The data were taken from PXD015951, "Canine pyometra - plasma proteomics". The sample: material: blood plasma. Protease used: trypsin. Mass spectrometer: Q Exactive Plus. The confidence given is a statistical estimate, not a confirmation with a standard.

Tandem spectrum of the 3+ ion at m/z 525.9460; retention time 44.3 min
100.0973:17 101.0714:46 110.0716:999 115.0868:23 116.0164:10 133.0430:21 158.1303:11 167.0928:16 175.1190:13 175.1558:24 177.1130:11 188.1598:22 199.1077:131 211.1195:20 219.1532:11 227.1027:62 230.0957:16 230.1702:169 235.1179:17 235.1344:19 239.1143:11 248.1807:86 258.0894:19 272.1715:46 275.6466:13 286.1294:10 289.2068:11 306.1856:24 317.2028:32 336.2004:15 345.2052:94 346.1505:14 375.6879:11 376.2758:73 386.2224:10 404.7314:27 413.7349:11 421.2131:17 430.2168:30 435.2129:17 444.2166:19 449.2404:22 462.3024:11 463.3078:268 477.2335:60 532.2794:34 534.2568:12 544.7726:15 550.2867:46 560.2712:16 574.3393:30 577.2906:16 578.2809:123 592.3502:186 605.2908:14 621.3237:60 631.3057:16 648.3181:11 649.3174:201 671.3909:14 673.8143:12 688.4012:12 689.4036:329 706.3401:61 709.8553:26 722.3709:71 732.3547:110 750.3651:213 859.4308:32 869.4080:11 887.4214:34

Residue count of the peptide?
10 residues long.

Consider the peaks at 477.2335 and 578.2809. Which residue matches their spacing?
The distance between the peaks is 101.0474, which fits the residue mass of threonine (T), 101.0477.

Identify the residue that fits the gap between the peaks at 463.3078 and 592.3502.
Spacing 129.0424 -> glutamate (E), residue mass 129.0426.

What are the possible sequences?
(tmt)-SC(cam)TATHPESK(tmt)
ID confidence: very strong

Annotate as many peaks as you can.
- 110.0716: imm H
- 689.4036: y4
- 463.3078: y2
- 750.3651: b5
- 649.3174: b4
- 592.3502: y3
- 230.1702: whole tag
- 199.1077: int. PE-28
- 578.2809: b3
- 732.3547: b5-18
- 345.2052: y4^2+
- 376.2758: y1
- 722.3709: a5
- 227.1027: int. PE
- 621.3237: a4
- 477.2335: b2
- 550.2867: a3
- 887.4214: b6
- 859.4308: a6
- 317.2028: b1
- 574.3393: y3-18
- 404.7314: y5-18^2+
- 449.2404: a2
- 133.0430: imm C(cam)
- 211.1195: int. TH-28
- 444.2166: b6^2+
- 235.1179: int. HP
- 435.2129: b6-18^2+
- 560.2712: b3-18
- 631.3057: b4-18
- 336.2004: y4-18^2+
- 671.3909: y4-18
- 413.7349: y5^2+
- 289.2068: a1
- 869.4080: b6-18
- 239.1143: int. TH

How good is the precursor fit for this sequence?
m/z calculated: 525.9449. Resulting error: +2.1 ppm.

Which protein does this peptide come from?
Ig-like domain-containing protein (A0A8C0Q611), residues 303 to 312; it is shared, with other genes numbering 9.

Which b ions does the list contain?
b1, b2, b3, b4, b5 and b6.